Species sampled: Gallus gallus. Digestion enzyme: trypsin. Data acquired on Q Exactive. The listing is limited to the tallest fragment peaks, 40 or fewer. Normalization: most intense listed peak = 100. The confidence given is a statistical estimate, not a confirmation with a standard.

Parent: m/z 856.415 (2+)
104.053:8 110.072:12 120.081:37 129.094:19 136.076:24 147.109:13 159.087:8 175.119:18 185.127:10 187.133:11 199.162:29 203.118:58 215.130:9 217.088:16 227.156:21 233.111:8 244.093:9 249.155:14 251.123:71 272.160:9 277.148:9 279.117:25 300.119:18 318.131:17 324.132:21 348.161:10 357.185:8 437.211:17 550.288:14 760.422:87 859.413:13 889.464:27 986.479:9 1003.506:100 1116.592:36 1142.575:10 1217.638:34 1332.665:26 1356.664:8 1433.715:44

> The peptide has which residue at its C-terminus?
It is arginine (R).

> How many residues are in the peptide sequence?
14 residues in total.

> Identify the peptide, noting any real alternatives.
FMTDTINEPILLC(mmts)R
Conf.: 99%

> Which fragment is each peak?
175.119 -> y1 +R; 550.288 -> y4 +LLC(mmts); 760.422 -> y6 +PI; 889.464 -> y7 +E; 1003.506 -> y8 +N; 1116.592 -> y9 +I; 1217.638 -> y10 +T; 1332.665 -> y11 +D; 1433.715 -> y12 +T; 279.117 -> b2 +FM; 986.479 -> y8-NH3; 251.123 -> a2; 244.093 -> int(NE); 300.119 -> int(TDT-H2O); 318.131 -> int(TDT); 104.053 -> immonium M; 120.081 -> immonium F